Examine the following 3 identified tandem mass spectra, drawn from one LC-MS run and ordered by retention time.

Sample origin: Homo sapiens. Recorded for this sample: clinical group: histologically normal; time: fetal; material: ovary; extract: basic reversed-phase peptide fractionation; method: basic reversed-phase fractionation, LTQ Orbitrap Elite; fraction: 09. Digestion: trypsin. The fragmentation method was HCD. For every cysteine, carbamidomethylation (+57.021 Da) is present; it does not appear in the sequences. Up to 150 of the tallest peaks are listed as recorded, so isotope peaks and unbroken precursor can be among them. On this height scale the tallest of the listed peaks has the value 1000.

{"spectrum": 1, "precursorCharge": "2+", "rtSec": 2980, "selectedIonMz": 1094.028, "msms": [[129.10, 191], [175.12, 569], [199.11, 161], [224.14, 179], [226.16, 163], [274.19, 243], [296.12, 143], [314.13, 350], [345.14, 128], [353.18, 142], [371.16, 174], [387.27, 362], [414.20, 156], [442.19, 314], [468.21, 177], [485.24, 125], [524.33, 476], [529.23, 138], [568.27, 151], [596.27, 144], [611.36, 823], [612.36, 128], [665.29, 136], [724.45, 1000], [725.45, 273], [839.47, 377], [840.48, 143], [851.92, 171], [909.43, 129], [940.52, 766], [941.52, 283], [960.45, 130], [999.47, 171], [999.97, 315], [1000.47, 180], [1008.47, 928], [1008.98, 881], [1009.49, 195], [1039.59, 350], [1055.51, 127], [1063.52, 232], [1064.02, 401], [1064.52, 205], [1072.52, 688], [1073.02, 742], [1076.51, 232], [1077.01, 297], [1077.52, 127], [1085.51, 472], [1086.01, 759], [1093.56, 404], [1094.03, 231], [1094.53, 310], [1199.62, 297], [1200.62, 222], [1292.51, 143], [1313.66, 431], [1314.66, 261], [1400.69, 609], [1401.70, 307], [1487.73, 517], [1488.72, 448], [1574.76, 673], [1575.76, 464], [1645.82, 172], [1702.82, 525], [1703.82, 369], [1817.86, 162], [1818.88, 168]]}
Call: (carb)-KPTDGASSSNCVTDISHLVR, 99%
Modified residues: carbamylation on the N-terminus
Molecular formula: C88H147N29O34S
Explained intensity: 77%
Taxon: Homo sapiens
Precursor neutral mass: 2186.041 Da
Peak identities: 724.45 [y6]; 1008.47 [y19^2]; 1008.98 [y19^2+i]; 611.36 [y5]; 940.52 [y8]; 1086.01 [precursor-NH3^2+i]; 1574.76 [y14]; 1400.69 [y12]; 175.12 [y1]; 1702.82 [y16]; 1487.73 [y13]; 524.33 [y4]; 1085.51 [precursor-NH3^2]; 1575.76 [y14+i]; 1488.72 [y13+i]; 1313.66 [y11]; 839.47 [y7]; 1703.82 [y16+i]; 387.27 [y3]; 314.13 [internal PTD]; 1039.59 [y9]; 999.97 [y19-NH3^2]; 442.19 [internal PTDGA]; 1094.53 [precursor^2+i]; 1401.70 [y12+i]; 1199.62 [y10]; 941.52 [y8+i]; 725.45 [y6+i]; 1314.66 [y11+i]; 274.19 [y2]; 1094.03 [precursor^2]; 1200.62 [y10+i]; 1009.49 [y19^2+2i]; 1000.47 [y19-NH3^2+i]; 468.21 [b4-NH3]; 371.16 [internal PTDG]; 999.47 [y19-H2O^2]; 851.92 [y16^2]; 199.11 [internal PT]; 596.27 [b6-NH3]; 840.48 [y7+i]; 296.12 [internal PTD-H2O]; 353.18 [b3-NH3]; 529.23 [internal PTDGAS]; 909.43 [y17^2]; 345.14 [internal TDGA]; 612.36 [y5+i]; 485.24 [b4]

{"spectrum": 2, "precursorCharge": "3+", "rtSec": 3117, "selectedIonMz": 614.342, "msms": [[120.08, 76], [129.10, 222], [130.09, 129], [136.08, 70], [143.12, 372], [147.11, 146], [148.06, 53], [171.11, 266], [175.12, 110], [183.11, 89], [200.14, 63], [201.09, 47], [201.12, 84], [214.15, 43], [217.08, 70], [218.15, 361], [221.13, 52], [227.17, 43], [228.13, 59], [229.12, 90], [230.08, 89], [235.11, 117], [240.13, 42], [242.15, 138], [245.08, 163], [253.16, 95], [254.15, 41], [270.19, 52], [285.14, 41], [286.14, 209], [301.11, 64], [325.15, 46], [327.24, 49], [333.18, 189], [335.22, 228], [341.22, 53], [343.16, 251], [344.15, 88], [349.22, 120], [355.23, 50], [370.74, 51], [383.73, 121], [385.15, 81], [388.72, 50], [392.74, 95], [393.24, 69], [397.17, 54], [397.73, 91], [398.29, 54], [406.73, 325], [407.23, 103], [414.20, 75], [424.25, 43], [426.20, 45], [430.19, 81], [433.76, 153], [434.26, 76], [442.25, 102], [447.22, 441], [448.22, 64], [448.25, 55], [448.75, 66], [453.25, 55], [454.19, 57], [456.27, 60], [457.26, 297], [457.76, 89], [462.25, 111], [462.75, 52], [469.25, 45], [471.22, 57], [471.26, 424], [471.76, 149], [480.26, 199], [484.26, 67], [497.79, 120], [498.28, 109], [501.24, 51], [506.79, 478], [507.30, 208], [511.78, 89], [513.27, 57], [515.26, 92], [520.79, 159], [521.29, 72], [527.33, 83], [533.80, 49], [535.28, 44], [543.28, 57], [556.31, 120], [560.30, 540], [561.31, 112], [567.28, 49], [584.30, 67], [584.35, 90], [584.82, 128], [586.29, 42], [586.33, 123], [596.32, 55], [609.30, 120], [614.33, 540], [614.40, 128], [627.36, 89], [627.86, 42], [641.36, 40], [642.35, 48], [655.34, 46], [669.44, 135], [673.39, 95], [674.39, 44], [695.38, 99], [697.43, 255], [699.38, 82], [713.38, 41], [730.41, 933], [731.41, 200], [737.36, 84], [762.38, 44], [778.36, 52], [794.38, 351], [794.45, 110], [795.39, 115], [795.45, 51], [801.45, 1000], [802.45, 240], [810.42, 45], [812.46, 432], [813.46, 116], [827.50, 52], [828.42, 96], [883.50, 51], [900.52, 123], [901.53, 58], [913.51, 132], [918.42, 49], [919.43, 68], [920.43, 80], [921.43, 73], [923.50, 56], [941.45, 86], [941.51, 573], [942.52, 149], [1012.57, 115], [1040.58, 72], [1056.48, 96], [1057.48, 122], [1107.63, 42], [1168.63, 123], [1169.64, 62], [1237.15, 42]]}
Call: IRKEGLDEVAGIINDAK, 99%
Modified residues: none
Molecular formula: C79H137N23O27
Explained intensity: 62%
Taxon: Homo sapiens
Precursor neutral mass: 1840.004 Da
Peak identities: 801.45 [y8]; 730.41 [y7]; 941.51 [b8]; 560.30 [y5]; 447.22 [y4]; 812.46 [b7]; 471.26 [b8^2]; 143.12 [internal GL-CO]; 218.15 [y2]; 406.73 [b7^2]; 171.11 [internal GL]; 697.43 [b6]; 343.16 [internal IND]; 802.45 [y8+i]; 129.10 [y1-H2O]; 286.14 [internal GLD]; 731.41 [y7+i]; 333.18 [y3]; 245.08 [internal DE]; 520.79 [b9^2]; 942.52 [b8+i]; 471.76 [b8^2+i]; 147.11 [y1]; 242.15 [internal AGI]; 669.44 [a6]; 913.51 [a8]; 130.09 [y1-NH3]; 584.82 [b11^2]; 1168.63 [b11]; 900.52 [y9]; 556.31 [b10^2]; 349.22 [b6^2]; 813.46 [b7+i]; 561.31 [y5+i]; 462.25 [b8-H2O^2]; 794.45 [b7-H2O]; 407.23 [b7^2+i]; 442.25 [y9-NH3^2]; 673.39 [y6]; 253.16 [b2-NH3]; 397.73 [b7-H2O^2]; 229.12 [internal LD]; 584.35 [b5]; 230.08 [internal ND]; 511.78 [b9-H2O^2]; 344.15 [internal DEV]; 201.12 [y2-NH3]; 527.33 [b4]; 430.19 [y4-NH3]; 414.20 [internal INDA]; 521.29 [b9^2+i]; 1040.58 [b9]; 217.08 [internal DE-CO]; 448.22 [y4+i]; 301.11 [internal NDA]; 200.14 [y2-H2O]; 1169.64 [b11+i]; 228.13 [internal IN]; 901.53 [y9+i]; 543.28 [y5-NH3]; 923.50 [b8-H2O]; 398.29 [b3]; 341.22 [internal IIN]; 270.19 [b2]; 462.75 [b8-H2O^2+i]; 795.45 [b7-H2O+i]; 355.23 [internal AGII]; 674.39 [y6+i]; 227.17 [internal II]; 713.38 [y7-NH3]; 641.36 [b12^2]

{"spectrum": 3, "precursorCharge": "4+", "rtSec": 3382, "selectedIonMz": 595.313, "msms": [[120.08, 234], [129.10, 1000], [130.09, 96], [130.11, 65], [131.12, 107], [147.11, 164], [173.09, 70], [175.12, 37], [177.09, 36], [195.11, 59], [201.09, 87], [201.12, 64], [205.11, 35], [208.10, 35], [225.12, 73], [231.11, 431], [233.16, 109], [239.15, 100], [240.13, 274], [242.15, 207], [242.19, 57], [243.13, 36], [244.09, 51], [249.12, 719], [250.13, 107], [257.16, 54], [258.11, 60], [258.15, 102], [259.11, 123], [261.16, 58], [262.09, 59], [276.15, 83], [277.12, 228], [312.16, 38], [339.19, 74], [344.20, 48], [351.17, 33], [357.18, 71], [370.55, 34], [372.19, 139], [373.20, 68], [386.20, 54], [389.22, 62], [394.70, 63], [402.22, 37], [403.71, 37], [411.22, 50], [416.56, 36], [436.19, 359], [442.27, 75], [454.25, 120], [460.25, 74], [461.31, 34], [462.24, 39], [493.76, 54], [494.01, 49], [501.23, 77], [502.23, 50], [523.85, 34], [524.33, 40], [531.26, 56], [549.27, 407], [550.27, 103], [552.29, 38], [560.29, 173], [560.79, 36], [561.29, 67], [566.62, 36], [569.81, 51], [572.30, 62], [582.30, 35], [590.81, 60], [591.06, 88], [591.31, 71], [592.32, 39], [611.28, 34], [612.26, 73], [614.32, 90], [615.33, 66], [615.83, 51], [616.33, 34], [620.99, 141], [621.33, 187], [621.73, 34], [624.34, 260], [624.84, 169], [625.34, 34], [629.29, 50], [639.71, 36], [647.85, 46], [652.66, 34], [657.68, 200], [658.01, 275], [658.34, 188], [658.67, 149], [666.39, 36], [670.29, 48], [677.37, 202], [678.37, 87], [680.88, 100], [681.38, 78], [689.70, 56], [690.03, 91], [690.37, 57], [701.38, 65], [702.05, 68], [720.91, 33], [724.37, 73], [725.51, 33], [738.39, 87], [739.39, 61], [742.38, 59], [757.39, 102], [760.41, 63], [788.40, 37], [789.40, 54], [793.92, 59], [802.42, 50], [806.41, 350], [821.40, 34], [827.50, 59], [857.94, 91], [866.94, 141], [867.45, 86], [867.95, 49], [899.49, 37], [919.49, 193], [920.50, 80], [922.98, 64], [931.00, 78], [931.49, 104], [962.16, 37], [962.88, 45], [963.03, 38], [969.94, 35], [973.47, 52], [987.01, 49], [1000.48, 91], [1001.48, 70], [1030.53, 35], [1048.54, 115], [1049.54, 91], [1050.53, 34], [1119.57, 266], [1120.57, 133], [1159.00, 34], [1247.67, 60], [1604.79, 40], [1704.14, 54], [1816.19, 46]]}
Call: EFLQKEQDLKAEIEKLCEK, 99%
Modified residues: only the fixed ones
Molecular formula: C104H172N26O35S
Explained intensity: 69%
Taxon: Homo sapiens
Precursor neutral mass: 2377.223 Da
Peak identities: 129.10 [y1-H2O]; 249.12 [a2]; 549.27 [y4]; 436.19 [y3]; 806.41 [y6]; 1119.57 [y9]; 624.34 [y10^2]; 120.08 [imm F]; 277.12 [b2]; 242.15 [internal LQ]; 677.37 [y5]; 919.49 [y7]; 621.33 [b10-H2O^2]; 560.29 [y9^2]; 624.84 [y10^2+i]; 147.11 [y1]; 866.94 [y14^2]; 620.99 [y15^3]; 372.19 [b3-H2O]; 1120.57 [y9+i]; 259.11 [b2-H2O]; 454.25 [y11^3]; 1048.54 [y8]; 233.16 [internal FL-CO]; 250.13 [a2+i]; 931.49 [y15^2+i]; 550.27 [y4+i]; 258.15 [y2-H2O]; 757.39 [b6-H2O]; 680.88 [y11^2]; 130.09 [y1-NH3]; 857.94 [y14-H2O^2]; 1049.54 [y8+i]; 1000.48 [b8-H2O]; 591.06 [precursor-NH3^4]; 678.37 [y5+i]; 738.39 [y12^2]; 201.09 [internal AE]; 867.45 [y14^2+i]; 276.15 [y2]; 920.50 [y7+i]; 681.38 [y11^2+i]; 931.00 [y15^2]; 501.23 [b4-NH3]; 442.27 [internal LKAE]; 339.19 [y5^2]; 460.25 [y7^2]; 225.12 [internal EI-H2O]; 357.18 [internal QDL]; 591.31 [precursor-NH3^4+i]; 173.09 [internal AE-CO]; 1001.48 [b8-H2O+i]; 373.20 [b3-H2O+i]; 615.33 [y10-H2O^2]; 701.38 [y17^3]; 130.11 [y1-H2O+i]; 394.70 [y6-H2O^2]; 389.22 [internal FLQ]; 590.81 [precursor-H2O^4]; 1247.67 [y10]; 258.11 [internal EQ]; 793.92 [y13-NH3^2]; 261.16 [internal FL]; 242.19 [internal LK]; 531.26 [y4-H2O]; 386.20 [internal QKE]; 257.16 [internal QK]; 244.09 [internal QD]; 615.83 [y10-H2O^2+i]; 802.42 [y13^2]; 502.23 [b4-NH3+i]; 867.95 [y14^2+2i]; 963.03 [b16-H2O^2]; 788.40 [y6-H2O]; 403.71 [y6^2]; 402.22 [internal KLC]; 243.13 [internal EI]; 560.79 [y9^2+i]; 416.56 [y10^3]; 1030.53 [y8-H2O]; 625.34 [y10^2+2i]; 616.33 [y10-H2O^2+2i]